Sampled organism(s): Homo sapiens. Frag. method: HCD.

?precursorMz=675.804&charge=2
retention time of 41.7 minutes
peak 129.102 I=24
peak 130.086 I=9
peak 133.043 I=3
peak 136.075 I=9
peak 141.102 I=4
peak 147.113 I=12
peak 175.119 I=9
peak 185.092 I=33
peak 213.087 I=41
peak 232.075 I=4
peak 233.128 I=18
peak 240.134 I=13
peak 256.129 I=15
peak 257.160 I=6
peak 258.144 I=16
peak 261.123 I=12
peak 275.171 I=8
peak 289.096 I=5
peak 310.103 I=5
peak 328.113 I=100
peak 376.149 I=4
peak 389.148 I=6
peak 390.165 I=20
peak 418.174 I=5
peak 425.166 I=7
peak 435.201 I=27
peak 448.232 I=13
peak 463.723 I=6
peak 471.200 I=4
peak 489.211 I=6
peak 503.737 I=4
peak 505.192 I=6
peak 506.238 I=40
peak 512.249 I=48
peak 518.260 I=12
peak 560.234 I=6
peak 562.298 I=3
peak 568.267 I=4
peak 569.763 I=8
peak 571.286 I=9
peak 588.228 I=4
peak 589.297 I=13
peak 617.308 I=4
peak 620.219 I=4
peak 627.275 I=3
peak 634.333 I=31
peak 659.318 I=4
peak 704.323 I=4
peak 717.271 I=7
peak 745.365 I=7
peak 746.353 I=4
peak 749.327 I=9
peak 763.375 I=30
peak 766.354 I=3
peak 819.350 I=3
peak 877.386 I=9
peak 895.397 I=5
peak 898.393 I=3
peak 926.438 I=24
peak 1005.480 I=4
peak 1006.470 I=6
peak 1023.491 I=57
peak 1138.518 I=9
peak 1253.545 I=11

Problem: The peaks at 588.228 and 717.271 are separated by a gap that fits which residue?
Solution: gap=129.043; residue=glutamate (E); residue mass=129.043

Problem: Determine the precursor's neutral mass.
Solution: Computed: 1349.593 Da. Method: (m/z − 1.00728) × 2.

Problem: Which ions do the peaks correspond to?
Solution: 147.113 (y1), 275.171 (y2), 435.201 (y3), 506.238 (y4), 634.333 (y5), 763.375 (y6), 926.438 (y7), 463.723 (y7 2+), 1023.491 (y8), 512.249 (y8 2+), 1138.518 (y9), 569.763 (y9 2+), 1253.545 (y10), 627.275 (y10 2+), 213.087 (b2), 328.113 (b3), 425.166 (b4), 588.228 (b5), 717.271 (b6), 129.102 (y1-H2O), 130.086 (y1-NH3), 257.160 (y2-H2O), 258.144 (y2-NH3), 418.174 (y3-NH3), 489.211 (y4-NH3), 617.308 (y5-NH3), 745.365 (y6-H2O), 746.353 (y6-NH3), 1005.480 (y8-H2O), 1006.470 (y8-NH3), 503.737 (y8-NH3 2+), 310.103 (b3-H2O), 898.393 (b8-H2O), 185.092 (a2), 560.234 (a5), 232.075 (int(AC(cam))), 233.128 (int(PY-CO)), 261.123 (int(PY)), 289.096 (int(C(cam)Q)), 376.149 (int(DPY)), 390.165 (int(PYE)), 505.192 (int(DPYE)), 518.260 (int(PYEK)), 589.297 (int(PYEKA)), 749.327 (int(PYEKAC(cam))), 133.043 (immonium C(cam)), 136.075 (immonium Y)

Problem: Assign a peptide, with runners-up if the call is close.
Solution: PDDPYEKAC(cam)QK (confidence 99%)

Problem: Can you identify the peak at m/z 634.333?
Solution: m/z 634.333 represents y5, namely the last 5 residues (KACQK), charge 1+.

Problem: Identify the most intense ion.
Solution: m/z 328.113 represents b3, namely the first 3 residues (PDD), charge 1+.